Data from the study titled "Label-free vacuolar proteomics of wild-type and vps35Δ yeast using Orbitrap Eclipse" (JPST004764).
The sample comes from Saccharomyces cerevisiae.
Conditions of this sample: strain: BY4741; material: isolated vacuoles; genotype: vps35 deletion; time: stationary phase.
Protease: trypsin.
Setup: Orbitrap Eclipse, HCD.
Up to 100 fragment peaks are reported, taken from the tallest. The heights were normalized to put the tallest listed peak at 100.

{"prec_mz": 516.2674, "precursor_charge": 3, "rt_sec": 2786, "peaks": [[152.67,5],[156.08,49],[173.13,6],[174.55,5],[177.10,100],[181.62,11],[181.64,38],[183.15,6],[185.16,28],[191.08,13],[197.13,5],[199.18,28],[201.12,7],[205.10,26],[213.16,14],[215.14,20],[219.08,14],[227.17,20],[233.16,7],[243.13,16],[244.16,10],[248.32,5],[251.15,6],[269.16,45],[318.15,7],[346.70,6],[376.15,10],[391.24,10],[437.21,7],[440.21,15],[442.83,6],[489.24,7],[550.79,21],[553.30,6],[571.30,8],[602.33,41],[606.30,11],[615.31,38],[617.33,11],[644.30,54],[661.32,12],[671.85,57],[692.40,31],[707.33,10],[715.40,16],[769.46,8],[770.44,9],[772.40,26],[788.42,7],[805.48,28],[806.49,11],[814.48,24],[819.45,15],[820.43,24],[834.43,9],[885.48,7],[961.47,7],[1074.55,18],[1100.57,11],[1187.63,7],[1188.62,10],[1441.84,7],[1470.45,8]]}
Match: GFLENTLKPYDLH, probability 99%
PTMs: none
Chemical formula: C72H107N17O21
Monoisotopic mass: 1545.7827 Da
Precursor error: -1.5 ppm
Matched intensity: 46%
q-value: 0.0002
Protein's organism: Saccharomyces cerevisiae
Measured neutral mass: 1545.780 Da
Fragment annotation:
- y1+, 156.08
- a2+, 177.10
- internal TL-H2O, 197.13
- b2+, 205.10
- internal TL, 215.14
- internal LE, 243.13
- y2-H2O+, 251.15
- y2+, 269.16
- internal PYD, 376.15
- y9++, 550.79
- y10-H2O++, 606.30
- y10++, 615.31
- y5+, 644.30
- y11++, 671.85
- y6+, 772.40
- y7+, 885.48
- y9+, 1100.57